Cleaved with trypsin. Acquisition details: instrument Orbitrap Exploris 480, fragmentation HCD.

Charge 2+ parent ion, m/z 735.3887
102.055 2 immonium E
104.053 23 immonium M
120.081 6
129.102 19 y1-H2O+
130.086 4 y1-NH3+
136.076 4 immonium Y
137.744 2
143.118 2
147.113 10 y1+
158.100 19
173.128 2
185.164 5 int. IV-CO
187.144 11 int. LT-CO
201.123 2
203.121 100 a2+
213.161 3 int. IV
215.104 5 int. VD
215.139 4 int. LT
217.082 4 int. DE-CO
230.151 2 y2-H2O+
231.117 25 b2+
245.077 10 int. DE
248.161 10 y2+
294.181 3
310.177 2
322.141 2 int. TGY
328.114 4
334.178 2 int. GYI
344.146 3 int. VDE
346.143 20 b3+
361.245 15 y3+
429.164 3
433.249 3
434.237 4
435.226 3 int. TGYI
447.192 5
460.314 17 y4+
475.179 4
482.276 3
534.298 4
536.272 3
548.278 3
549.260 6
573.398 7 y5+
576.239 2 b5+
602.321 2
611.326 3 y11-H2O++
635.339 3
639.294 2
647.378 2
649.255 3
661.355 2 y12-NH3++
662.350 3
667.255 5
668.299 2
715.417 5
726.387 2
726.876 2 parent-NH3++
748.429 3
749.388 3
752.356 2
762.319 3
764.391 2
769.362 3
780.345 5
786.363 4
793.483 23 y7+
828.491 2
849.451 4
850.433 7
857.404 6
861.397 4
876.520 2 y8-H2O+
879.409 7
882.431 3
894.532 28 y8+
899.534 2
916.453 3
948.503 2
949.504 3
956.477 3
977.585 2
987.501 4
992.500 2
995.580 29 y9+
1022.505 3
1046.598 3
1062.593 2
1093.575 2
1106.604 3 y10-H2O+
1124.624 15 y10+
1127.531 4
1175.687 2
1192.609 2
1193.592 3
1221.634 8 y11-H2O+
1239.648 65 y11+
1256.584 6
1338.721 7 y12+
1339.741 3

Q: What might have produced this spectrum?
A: {"MVDETTGYIVLTK": "high"}

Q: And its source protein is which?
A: Carboxyl-terminal protease (Celly_1306, F0RH93, Cellulophaga lytica), residues 187 to 199.